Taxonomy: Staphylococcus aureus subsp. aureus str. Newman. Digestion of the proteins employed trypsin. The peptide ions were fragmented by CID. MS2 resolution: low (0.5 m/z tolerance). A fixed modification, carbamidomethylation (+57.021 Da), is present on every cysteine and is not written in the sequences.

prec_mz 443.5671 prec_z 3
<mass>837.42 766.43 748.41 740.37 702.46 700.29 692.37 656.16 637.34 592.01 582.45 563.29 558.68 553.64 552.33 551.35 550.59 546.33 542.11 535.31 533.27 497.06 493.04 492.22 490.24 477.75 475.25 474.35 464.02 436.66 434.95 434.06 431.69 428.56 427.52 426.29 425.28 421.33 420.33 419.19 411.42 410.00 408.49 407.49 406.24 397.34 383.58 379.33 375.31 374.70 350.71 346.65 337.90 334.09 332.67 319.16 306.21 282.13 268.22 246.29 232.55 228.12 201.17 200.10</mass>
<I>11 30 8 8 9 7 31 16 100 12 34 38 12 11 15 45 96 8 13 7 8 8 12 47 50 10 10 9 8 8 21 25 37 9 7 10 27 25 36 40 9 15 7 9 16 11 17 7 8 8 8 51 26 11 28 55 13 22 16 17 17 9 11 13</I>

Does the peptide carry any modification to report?
No, there is none to report.

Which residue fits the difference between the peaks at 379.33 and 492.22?
Spacing 112.89 -> leucine or isoleucine (L/I), residue mass 113.08.

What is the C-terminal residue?
K (lysine).

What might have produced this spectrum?
QHLIAEFDEVK
Assignment confidence: 99%

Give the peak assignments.
228.12 is y2-H2O | 282.13 is b5²⁺ | 319.16 is y5²⁺ | 346.65 is b6²⁺ | 375.31 is y3 | 379.33 is b3 | 419.19 is y7²⁺ | 475.25 is b4-NH3 | 477.75 is b8²⁺ | 490.24 is y4 | 492.22 is b4 | 493.04 is b4 isotope | 533.27 is b9-H2O²⁺ | 563.29 is b5 | 592.01 is b10²⁺ or y10-H2O²⁺ | 637.34 is y5 | 692.37 is b6 | 748.41 is y6-H2O | 766.43 is y6 | 837.42 is y7

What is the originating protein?
Homoserine kinase (thrB, A6QGN2), residues 232 to 242.